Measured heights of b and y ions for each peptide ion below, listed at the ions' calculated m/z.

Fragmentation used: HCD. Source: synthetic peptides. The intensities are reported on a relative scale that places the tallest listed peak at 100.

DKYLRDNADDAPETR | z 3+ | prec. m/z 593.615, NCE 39
175.12 41 = y1
244.13 16 = b2
251.63 26 = y4²⁺
276.17 100 = y2
287.15 1 = y5²⁺
338.69 3 = b5²⁺
396.21 3 = b6²⁺
405.21 20 = y3
407.19 11 = b3
453.23 2 = b7²⁺
488.75 2 = b8²⁺
502.26 78 = y4
520.28 1 = b4
546.26 3 = b9²⁺
573.30 90 = y5
603.77 3 = b10²⁺
630.28 5 = y11²⁺
676.38 5 = b5
686.83 16 = y12²⁺
687.82 1 = b12²⁺
688.33 29 = y6
768.36 36 = y13²⁺
791.40 5 = b6
803.35 12 = y7
874.39 6 = y8
905.45 4 = b7
976.48 2 = b8
988.43 11 = y9
1091.51 5 = b9
1103.46 5 = y10
1206.54 6 = b10
1277.58 1 = b11

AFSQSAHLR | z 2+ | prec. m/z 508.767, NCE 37
175.12 24 = y1
219.11 33 = b2
248.65 2 = y4²⁺
288.20 15 = y2
292.17 3 = y5²⁺
306.14 4 = b3
356.20 2 = y6²⁺
399.71 14 = y7²⁺
425.26 19 = y3
473.25 5 = y8²⁺
496.30 24 = y4
521.24 1 = b5
583.33 78 = y5
711.39 27 = y6
729.33 1 = b7
798.42 100 = y7
842.42 1 = b8
945.49 3 = y8

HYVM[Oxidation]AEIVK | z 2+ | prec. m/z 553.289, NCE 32
147.11 57 = y1
246.18 46 = y2
274.12 3 = b4²⁺
301.13 100 = b2
309.64 6 = b5²⁺
359.27 16 = y3
374.16 19 = b6²⁺
400.20 18 = b3
403.23 1 = y7²⁺
430.70 1 = b7²⁺
484.76 2 = y8²⁺
488.31 5 = y4
547.23 15 = b4
559.34 10 = y5
618.27 21 = b5
706.38 13 = y6
747.31 73 = b6
805.45 46 = y7
860.40 48 = b7
959.47 11 = b8
968.51 35 = y8

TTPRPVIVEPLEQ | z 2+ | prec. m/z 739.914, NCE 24
147.08 20 = y1
203.10 8 = b2
276.12 16 = y2
383.23 1 = b7²⁺
389.20 1 = y3
432.77 2 = b8²⁺
456.26 4 = b4
486.26 63 = y4
497.29 8 = b9²⁺
545.82 16 = b10²⁺
602.36 11 = b11²⁺
615.30 9 = y5
638.87 13 = y11²⁺
652.38 4 = b6
666.88 26 = b12²⁺
689.39 1 = y12²⁺
714.37 2 = y6
765.46 12 = b7
827.45 1 = y7
864.53 25 = b8
993.57 100 = b9
1023.57 1 = y9
1090.63 1 = b10
1203.71 24 = b11
1276.73 5 = y11
1332.75 18 = b12

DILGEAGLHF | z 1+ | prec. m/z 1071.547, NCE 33
166.09 2 = y1
229.12 10 = b2
303.15 100 = y2
342.20 7 = b3
399.22 6 = b4
416.23 9 = y3
473.25 19 = y4
528.27 6 = b5
544.29 20 = y5
599.30 4 = b6
656.33 22 = b7
673.33 4 = y6
730.35 13 = y7
769.41 8 = b8
843.44 7 = y8
906.47 14 = b9
956.52 4 = y9

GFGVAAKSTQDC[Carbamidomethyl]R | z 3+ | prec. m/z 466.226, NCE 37
175.12 13 = y1
205.10 23 = b2
262.12 18 = b3
335.15 86 = y2
447.71 14 = y7²⁺
450.18 9 = y3
483.23 7 = y8²⁺
518.75 10 = y9²⁺
568.28 2 = y10²⁺
578.24 10 = y4
596.79 6 = y11²⁺
679.28 27 = y5
766.31 100 = y6
894.41 27 = y7
965.45 12 = y8
1036.48 12 = y9

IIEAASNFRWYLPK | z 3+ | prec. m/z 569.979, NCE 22
147.11 1 = y1
227.18 16 = b2
244.17 3 = y2
356.22 2 = b3
427.26 1 = b4
562.31 1 = y8²⁺
605.82 3 = y9²⁺
641.34 5 = y10²⁺
676.86 16 = y11²⁺
706.39 1 = y5
732.89 3 = b12²⁺
741.38 100 = y12²⁺
797.92 16 = y13²⁺

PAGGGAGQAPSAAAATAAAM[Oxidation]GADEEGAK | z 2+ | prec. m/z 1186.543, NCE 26
147.11 2 = y1
169.10 1 = b2
275.17 12 = y3
283.14 2 = b4
340.16 6 = b5
404.21 8 = y4
411.20 17 = b6
468.22 6 = b7
533.26 17 = y5
596.28 41 = b8
648.28 11 = y6
667.32 98 = b9
764.37 6 = b10
776.34 17 = y8
851.40 9 = b11
853.39 3 = y19²⁺
922.44 15 = b12
923.38 15 = y9
981.45 7 = y22²⁺
993.47 22 = b13
994.41 29 = y10
1045.48 3 = y24²⁺
1064.51 20 = b14
1065.45 28 = y11
1073.99 4 = y25²⁺
1102.50 24 = y26²⁺
1135.55 22 = b15
1136.49 24 = y12
1138.02 6 = y27²⁺
1236.60 11 = b16
1237.54 25 = y13
1307.63 14 = b17
1308.57 23 = y14
1378.67 14 = b18
1379.61 26 = y15
1449.71 10 = b19
1450.65 22 = y16
1521.68 7 = y17
1596.74 3 = b20
1705.77 100 = y19
1776.81 25 = y20
1839.83 7 = b23
1961.89 9 = y22

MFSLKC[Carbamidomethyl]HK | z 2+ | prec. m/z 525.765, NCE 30
147.11 27 = y1
279.12 35 = b2
284.17 13 = y2
343.19 3 = y5²⁺
366.15 24 = b3
386.71 38 = y6²⁺
444.20 32 = y3
452.71 1 = b7²⁺
460.24 49 = y7²⁺
479.23 2 = b4
572.30 33 = y4
607.33 2 = b5
685.38 23 = y5
767.36 5 = b6
772.41 100 = y6
904.42 13 = b7
919.48 37 = y7